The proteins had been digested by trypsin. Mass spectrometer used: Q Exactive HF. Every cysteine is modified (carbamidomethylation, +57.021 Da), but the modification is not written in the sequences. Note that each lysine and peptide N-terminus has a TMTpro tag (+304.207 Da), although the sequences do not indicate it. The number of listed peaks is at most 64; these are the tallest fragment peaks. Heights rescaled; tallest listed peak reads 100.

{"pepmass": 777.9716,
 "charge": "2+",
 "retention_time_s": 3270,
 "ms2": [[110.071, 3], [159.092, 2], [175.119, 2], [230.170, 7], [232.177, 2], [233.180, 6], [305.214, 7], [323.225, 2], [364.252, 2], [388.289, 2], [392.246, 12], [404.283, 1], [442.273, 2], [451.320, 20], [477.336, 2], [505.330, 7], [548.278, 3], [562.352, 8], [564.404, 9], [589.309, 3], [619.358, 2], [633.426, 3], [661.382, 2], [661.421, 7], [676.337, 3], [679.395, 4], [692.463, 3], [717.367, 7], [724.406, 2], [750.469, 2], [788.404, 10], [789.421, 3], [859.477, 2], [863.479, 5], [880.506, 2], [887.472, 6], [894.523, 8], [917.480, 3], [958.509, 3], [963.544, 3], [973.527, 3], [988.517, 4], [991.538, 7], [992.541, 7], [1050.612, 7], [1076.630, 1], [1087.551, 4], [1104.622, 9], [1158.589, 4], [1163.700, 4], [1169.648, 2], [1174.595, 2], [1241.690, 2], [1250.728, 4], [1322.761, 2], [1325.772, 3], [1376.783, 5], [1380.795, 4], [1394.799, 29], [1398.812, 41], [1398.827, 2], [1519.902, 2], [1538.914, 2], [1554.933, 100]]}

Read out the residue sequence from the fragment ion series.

Since the precursor at m/z 777.9716 has charge 2+, its neutral mass is 1553.929 Da.

Here is the y series, read from the C-terminus and starting from water plus a proton (19.018):
y1 451.320: +432.302 = K(+304.21)
y2 564.404: +113.084 = L/I
y3 692.463: +128.059 = Q
y5 894.523: +202.060 = maybe A + M, or D + S; order not shown
y? 1050.612: +156.089 = maybe R, or G + V; order not shown
y? 1163.700: +113.088 = L/I
Difference between MH+ and the last y ion: 391.24 = S with the terminal +304.21

For the b series, read from the N-terminus and start from a proton (1.007):
b1 392.246: +391.239 = S with the terminal +304.21
b2 505.330: +113.084 = L/I
b3 562.352: +57.022 = G
b4 661.421: +99.069 = V
b6 863.479: +202.058 = maybe A + M, or D + S; order not shown
b7 991.538: +128.059 = Q
b8 1104.622: +113.084 = L/I
From: last b ion; to: whole peptide (MH+ - H2O); difference: 432.30 = K(+304.21)

What the steps support is SLGV[202.058 Da]QLK; they leave the rest open. Read L as L or I.

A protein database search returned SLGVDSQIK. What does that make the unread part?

202.058 Da is DS, whose residues add up to 202.059.
Its calculated mass is 1553.927 Da, and the precursor gives 1553.929.

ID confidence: firm
Fragment assignments: {"cleaved tag": 305.21, "a1": 364.25, "b1": 392.25, "y1": 451.32, "a2": 477.34, "b2": 505.33, "b3": 562.35, "y2": 564.40, "a4": 633.43, "b4": 661.42, "y3": 692.46, "b6": 863.48, "y5": 894.52, "a7": 963.54, "b7-H2O": 973.53, "b7": 991.54, "b7 iso1": 992.54, "y7": 1050.61, "a8": 1076.63, "b8": 1104.62, "y8": 1163.70, "parent": 1554.93}